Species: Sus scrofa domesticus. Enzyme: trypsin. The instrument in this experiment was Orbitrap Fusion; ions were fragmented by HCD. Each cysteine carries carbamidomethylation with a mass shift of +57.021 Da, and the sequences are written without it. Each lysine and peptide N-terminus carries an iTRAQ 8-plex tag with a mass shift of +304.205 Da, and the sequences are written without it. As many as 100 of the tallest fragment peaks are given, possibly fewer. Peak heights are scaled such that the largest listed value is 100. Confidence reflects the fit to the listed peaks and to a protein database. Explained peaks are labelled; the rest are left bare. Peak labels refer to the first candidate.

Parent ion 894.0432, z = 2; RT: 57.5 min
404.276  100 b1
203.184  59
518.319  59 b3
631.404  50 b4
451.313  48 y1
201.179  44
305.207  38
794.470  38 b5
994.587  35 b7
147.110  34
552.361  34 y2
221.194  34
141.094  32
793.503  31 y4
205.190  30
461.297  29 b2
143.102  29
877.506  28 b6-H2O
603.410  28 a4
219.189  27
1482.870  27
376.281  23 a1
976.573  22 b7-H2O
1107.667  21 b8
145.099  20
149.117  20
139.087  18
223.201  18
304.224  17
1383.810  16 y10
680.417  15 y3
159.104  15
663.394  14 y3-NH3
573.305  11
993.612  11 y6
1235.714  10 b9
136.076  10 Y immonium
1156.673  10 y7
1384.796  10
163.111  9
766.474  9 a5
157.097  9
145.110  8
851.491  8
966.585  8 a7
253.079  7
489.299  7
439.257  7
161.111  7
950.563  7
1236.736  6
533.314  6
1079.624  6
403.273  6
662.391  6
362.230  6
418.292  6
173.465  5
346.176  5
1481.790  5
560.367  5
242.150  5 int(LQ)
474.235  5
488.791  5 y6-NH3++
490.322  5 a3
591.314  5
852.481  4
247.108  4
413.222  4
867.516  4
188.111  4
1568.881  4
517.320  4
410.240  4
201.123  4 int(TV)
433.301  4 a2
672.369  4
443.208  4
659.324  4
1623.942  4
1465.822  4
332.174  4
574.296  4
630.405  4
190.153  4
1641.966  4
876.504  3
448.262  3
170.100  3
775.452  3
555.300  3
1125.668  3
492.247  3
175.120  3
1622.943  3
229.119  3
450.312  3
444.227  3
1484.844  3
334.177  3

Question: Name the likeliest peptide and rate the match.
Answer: {"VGGIYTVLQTK": "almost certain, 98%"}

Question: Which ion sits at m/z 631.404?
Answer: m/z 631.404 is b4: the first 4 residues (VGGI), charge 1+.

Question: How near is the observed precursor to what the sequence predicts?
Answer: The computed m/z is 894.0480; the error is therefore -5.3 ppm.